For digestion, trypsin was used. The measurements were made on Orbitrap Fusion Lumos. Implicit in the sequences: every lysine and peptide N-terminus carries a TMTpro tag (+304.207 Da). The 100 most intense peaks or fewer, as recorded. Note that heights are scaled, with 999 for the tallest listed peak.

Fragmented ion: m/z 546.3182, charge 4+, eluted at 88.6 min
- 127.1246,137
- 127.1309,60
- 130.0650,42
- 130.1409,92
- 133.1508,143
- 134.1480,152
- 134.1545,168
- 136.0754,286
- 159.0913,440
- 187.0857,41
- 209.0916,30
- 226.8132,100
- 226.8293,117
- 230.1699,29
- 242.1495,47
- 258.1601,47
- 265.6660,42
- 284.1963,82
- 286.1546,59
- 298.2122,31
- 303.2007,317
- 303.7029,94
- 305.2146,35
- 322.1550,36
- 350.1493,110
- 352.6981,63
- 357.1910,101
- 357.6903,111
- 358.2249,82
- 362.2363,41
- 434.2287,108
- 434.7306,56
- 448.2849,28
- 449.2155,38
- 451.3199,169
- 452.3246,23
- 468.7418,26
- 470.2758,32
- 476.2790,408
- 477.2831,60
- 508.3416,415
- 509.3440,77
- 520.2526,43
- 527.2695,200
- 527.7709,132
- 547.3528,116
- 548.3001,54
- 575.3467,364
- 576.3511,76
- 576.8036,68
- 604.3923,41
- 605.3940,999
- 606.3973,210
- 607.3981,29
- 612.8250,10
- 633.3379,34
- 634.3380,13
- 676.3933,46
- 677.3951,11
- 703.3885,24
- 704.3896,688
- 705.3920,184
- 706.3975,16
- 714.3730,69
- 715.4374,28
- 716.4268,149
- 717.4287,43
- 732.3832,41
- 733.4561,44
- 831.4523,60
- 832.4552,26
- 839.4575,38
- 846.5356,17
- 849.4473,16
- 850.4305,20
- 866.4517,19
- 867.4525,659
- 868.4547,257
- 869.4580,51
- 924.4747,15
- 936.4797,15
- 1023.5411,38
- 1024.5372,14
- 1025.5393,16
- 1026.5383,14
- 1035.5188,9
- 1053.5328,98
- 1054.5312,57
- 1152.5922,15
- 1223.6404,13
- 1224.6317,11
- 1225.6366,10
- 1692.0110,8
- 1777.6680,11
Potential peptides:
* GNVEYWVALIQPGK - 99%
Chemical formula: C90[13C]14H162N20[15N]4O26
Monoisotopic mass: 2181.2443 Da
Matched intensity: 81%
Peak identities:
y1 +K	451.3199
y2 +G	508.3416
y3 +P	605.3940
y3 2+	303.2007
y4 +Q	733.4561
y5 +I	846.5356
b1 +G	362.2363
b2 +N	476.2790
b3 +V	575.3467
b4 +E	704.3896
b5 +Y	867.4525
b6 +W	1053.5328
b7 +V	1152.5922
b8 +A	1223.6404
y4-H2O	715.4374
y4-NH3	716.4268
b5-H2O	849.4473
b5-NH3	850.4305
b6-H2O	1035.5188
a2	448.2849
a4	676.3933
a5	839.4575
a6	1025.5393
IQ internal	242.1495
WV-CO internal	258.1601
VAL internal	284.1963
WV internal	286.1546
ALI internal	298.2122
YW-CO internal	322.1550
YW internal	350.1493
WVA internal	357.1910
YWV internal	449.2155
WVAL internal	470.2758
YWVA internal	520.2526
immonium Y	136.0754
immonium W	159.0913
whole tag	305.2146
tag reporter	127.1246
tag reporter	127.1309
tag reporter	130.1409
tag reporter	133.1508
tag reporter	134.1480
tag reporter	134.1545
y3 2+ isotope	303.7029
y1 isotope	452.3246
b2 isotope	477.2831
y2 isotope	509.3440
b3 isotope	576.3511
y3 isotope	606.3973
y3 2nd isotope	607.3981
a4 isotope	677.3951
b4 isotope	705.3920
b4 2nd isotope	706.3975
y4-NH3 isotope	717.4287
b5 isotope	868.4547
b5 2nd isotope	869.4580
a6 isotope	1026.5383
b6 isotope	1054.5312